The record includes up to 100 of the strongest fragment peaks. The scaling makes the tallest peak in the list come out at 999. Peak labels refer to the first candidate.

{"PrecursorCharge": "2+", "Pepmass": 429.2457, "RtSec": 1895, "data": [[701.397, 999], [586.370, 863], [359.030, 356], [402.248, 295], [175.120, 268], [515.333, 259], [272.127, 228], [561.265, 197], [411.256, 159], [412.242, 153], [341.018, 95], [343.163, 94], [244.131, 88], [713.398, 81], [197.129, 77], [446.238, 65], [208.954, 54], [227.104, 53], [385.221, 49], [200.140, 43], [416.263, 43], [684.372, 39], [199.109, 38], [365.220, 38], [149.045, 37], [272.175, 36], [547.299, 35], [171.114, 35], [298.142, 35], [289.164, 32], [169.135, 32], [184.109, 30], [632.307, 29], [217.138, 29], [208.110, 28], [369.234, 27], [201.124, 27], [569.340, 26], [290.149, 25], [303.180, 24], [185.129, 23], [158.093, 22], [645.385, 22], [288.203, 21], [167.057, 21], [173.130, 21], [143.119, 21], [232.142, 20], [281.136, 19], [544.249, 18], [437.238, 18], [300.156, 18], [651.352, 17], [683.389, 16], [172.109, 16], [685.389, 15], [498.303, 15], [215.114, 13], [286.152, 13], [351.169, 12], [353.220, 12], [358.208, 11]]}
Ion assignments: y1 = 175.120; y2 = 289.164; y3 = 402.248; y4 = 515.333; y5 = 586.370; y6 = 701.397; b2 = 272.127; b3 = 343.163; y1-17 = 158.093; y3-17 = 385.221; y4-17 = 498.303; y6-18 = 683.389; y6-17 = 684.372; a2 = 244.131; int. AI = 185.129; int. DAI = 300.156
First choice: (cam)-VDAILNR
Conf.: strong, 85%
Also possible: other [very weak, 15%]
Modifications: carbamidomethylation on the N-terminus; Molecular formula: C36H64N12O12; Monoisotopic mass: 856.4767 Da; Mass error: +0.2 ppm; Explained intensity: 60%; Bond coverage: 6 of 6; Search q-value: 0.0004; From protein: Collagen alpha-3(VI) chain (COL6A3, P12111); Residues: 1862-1868; Protein's organism: Homo sapiens

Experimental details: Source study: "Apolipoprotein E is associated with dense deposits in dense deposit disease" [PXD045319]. Organism: Homo sapiens. Conditions of this sample: material: laser-microdissected glomeruli (FFPE kidney biopsy); clinical group: dense deposit disease. Digestion: trypsin.